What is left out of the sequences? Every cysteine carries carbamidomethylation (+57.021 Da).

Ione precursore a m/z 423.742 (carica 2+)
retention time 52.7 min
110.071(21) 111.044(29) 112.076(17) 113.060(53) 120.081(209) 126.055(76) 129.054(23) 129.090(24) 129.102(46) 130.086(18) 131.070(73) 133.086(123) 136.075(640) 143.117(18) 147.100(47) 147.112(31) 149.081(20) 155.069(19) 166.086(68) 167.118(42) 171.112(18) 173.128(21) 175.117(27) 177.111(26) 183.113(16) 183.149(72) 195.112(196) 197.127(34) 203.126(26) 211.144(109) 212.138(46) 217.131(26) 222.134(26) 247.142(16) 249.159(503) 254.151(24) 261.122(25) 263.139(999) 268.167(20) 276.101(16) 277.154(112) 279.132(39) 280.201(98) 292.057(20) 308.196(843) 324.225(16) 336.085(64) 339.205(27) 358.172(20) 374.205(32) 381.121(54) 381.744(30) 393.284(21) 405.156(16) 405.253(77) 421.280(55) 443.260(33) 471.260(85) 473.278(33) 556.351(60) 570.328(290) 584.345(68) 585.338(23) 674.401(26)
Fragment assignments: {"166.086": "y1 +F", "263.139": "y2 +P", "473.278": "y4 +PI", "570.328": "y5 +P", "277.154": "b2 +LY", "374.205": "b3 +P", "471.260": "b4 +P", "584.345": "b5 +I", "249.159": "a2", "556.351": "a5", "167.118": "int PP-CO", "183.149": "int PI-CO", "195.112": "int PP", "211.144": "int PI", "261.122": "int YP", "308.196": "int PPI", "405.253": "int PPIP", "120.081": "imm(F)", "136.075": "imm(Y)"}
First choice: LYPPIPF
Conf.: 45%
Other possibilities: LYPPLPF - 45%
These differ only by I and L, which have the same mass.
Neutral mass: 845.469 Da

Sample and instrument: The sample was taken from Arabidopsis thaliana. The sample: material: anthers; time: flower stage 12-15; genotype: QQS overexpression (35S:QQS-GFP); extract: anti-GFP immunoprecipitation. Digestion protease: trypsin. The measurements used LTQ as the mass spectrometer and HCD for fragmentation.